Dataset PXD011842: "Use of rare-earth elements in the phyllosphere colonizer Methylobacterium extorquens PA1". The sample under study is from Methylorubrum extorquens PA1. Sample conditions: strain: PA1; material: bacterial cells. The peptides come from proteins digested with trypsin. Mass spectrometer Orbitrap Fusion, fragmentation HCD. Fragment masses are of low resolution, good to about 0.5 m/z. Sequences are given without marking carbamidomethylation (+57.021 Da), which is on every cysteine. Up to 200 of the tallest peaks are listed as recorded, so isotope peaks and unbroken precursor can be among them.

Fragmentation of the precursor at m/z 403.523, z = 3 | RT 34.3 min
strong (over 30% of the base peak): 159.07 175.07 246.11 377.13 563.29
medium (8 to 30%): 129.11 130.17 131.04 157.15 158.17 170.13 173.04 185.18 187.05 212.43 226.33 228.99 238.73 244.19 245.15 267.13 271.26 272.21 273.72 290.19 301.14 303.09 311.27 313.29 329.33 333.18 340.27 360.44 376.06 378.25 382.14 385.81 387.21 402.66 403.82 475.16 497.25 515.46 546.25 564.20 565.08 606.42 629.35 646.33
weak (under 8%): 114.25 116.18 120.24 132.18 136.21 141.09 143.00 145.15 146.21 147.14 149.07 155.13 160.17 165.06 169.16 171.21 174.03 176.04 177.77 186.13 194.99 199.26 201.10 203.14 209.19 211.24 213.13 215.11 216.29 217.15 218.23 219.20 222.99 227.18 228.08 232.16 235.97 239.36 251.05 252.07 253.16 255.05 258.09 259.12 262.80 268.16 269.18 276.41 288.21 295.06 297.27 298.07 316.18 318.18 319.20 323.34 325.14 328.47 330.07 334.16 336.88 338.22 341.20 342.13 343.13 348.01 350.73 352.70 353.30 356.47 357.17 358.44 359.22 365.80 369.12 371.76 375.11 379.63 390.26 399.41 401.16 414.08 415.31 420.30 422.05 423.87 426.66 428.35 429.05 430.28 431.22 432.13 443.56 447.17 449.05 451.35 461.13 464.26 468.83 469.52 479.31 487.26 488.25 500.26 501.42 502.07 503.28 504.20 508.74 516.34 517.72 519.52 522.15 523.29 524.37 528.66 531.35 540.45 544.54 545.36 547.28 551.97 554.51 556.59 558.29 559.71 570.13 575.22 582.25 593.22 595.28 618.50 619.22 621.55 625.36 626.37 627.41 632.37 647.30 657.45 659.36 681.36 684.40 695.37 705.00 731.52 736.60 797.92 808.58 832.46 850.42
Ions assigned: y3 377.13, imm(W) 159.07, y4 563.29, y1 175.07, y2 246.11, y4-17 546.25, y3 M+1 378.25, b3 271.26, b6 646.33, y4-17 M+1 547.28, b6 M+1 647.30
Hits:
1) KAADEMWMAR | 0.99
Molecular formula: C51H81N15O15S2 | Calculated mass: 1207.5478 Da | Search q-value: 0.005 | Order taken from the database: K1-A3, D4-M6